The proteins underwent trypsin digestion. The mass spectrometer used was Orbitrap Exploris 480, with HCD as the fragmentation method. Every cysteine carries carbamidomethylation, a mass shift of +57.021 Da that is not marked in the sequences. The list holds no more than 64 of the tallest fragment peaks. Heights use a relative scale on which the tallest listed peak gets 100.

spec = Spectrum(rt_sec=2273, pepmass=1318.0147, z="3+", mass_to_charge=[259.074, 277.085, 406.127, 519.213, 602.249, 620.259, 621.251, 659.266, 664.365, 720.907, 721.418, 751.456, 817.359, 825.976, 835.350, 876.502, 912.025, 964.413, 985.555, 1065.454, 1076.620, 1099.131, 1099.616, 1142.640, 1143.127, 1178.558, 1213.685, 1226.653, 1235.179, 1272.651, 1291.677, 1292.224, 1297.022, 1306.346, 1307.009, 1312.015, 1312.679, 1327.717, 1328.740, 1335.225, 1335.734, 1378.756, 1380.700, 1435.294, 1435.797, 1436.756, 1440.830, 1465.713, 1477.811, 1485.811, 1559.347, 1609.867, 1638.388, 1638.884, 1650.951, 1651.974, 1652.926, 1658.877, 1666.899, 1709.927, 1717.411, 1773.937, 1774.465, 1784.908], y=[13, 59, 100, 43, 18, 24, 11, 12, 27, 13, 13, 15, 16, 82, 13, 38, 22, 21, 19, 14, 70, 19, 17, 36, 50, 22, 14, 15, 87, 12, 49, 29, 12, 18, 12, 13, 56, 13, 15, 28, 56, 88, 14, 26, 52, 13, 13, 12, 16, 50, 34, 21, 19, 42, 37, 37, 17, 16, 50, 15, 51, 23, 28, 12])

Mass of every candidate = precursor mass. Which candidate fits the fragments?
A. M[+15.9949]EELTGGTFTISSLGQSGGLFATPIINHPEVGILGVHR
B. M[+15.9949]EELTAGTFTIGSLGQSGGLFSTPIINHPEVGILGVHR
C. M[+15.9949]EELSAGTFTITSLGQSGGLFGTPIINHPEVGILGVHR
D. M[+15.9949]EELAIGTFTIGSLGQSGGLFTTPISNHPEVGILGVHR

A, M[+15.9949]EELTGGTFTISSLGQSGGLFATPIINHPEVGILGVHR. Matched b and y ions per candidate: 30 for A, 17 for B, 22 for C and 10 for D.

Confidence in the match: 98%
Assignments: {"b3": 406.127, "y27++": 1378.756, "y24++": 1235.179, "y15++": 825.976, "y10": 1076.620, "b2": 277.085, "y26++ 13C": 1335.734, "y28++ 13C": 1435.797, "y34++": 1717.411, "y29++": 1485.811, "y33++": 1666.899, "b4": 519.213, "y32++ 13C": 1638.884, "y16++": 876.502, "y15": 1650.951, "y22++": 1142.640, "y30++": 1559.347, "y26++": 1335.225, "y12++": 664.365, "y28++": 1435.294, "b5": 620.259, "y35++": 1773.937, "y17++": 912.025, "b11-H2O": 1178.558, "y31++": 1609.867, "b9-H2O": 964.413, "y32++": 1638.388, "y18++": 985.555, "y21++": 1099.131, "b5-H2O": 602.249, "y24-NH3++": 1226.653, "y7": 751.456, "b10-H2O": 1065.454, "y11": 1213.685, "y13": 1440.830, "y13++": 720.907, "y12": 1327.717, "b2-H2O": 259.074, "b8": 835.350, "precursor-H2O+++": 1312.015, "b6-H2O": 659.266, "b14-H2O": 1465.713}